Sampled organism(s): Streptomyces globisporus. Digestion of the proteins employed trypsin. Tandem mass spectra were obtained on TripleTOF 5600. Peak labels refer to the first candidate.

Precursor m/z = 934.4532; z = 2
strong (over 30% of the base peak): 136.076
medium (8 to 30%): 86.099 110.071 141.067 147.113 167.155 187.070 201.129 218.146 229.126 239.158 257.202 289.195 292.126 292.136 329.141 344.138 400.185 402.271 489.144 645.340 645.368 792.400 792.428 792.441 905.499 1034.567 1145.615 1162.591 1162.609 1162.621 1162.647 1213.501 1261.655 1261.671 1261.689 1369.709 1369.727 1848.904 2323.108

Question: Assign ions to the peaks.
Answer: y1 (147.113), y2 (218.146), y4 (402.271), y6 (645.368), y7 (792.428), y8 (905.499), y9 (1034.567), y10 (1162.609), y11 (1261.671), b3 (292.126), internal-AD (187.070), immonium L/I (86.099), immonium Y (136.076)

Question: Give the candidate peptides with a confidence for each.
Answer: AGYADEVQELFDQLAAK
P(correct): 99%
Alternatives: none

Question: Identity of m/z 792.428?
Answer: m/z 792.428 is due to y7, that is, the last 7 residues (FDQLAAK), charge 1+.

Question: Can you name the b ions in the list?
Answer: b3.

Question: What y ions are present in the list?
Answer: y1, y2, y4, y6, y7, y8, y9, y10 and y11.

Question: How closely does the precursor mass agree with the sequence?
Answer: By calculation the m/z is 934.4573, which means an error of -4.3 ppm.